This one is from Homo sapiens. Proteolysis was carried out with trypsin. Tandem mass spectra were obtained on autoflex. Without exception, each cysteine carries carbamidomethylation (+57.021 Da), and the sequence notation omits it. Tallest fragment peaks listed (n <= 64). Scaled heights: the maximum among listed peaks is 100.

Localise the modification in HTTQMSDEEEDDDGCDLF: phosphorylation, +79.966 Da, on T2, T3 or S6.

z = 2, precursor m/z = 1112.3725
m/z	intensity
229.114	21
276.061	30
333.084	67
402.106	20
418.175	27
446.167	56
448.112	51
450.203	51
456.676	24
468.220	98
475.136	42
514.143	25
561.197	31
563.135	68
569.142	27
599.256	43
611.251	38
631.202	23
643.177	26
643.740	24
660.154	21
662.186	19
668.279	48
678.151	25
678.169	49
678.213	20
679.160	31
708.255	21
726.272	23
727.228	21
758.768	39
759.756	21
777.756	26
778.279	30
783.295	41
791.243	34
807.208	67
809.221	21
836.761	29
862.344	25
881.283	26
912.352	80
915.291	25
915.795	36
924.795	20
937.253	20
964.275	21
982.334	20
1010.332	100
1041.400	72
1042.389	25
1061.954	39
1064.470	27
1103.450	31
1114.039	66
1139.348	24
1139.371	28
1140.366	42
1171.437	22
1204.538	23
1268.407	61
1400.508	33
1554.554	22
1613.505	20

The modified residue is S6: HTTQMS(+79.97)DEEEDDDGCDLF. Supporting ion data: b4 at 468.220 and b5 at 599.256. Fit: S6, not T3. The ions b4 at 468.220 and b5 at 599.256 fit S6 and not T2.

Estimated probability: 98%
Peak assignments:
y5	611.25
y6	726.27
b4	468.22
b5	599.26
b7	881.28
b8	1010.33
b9	1139.37
b10	1268.41
b13	1613.51
b15(2+)	915.80
y6-18	708.26
b4-18	450.20
b6-98	668.28
b7-98	783.30
b8-98	912.35
b9-98	1041.40
b12-98	1400.51
b16-18(2+)	964.28
a8	982.33
internal DGC	333.08
internal GCDL	446.17
internal DDGC	448.11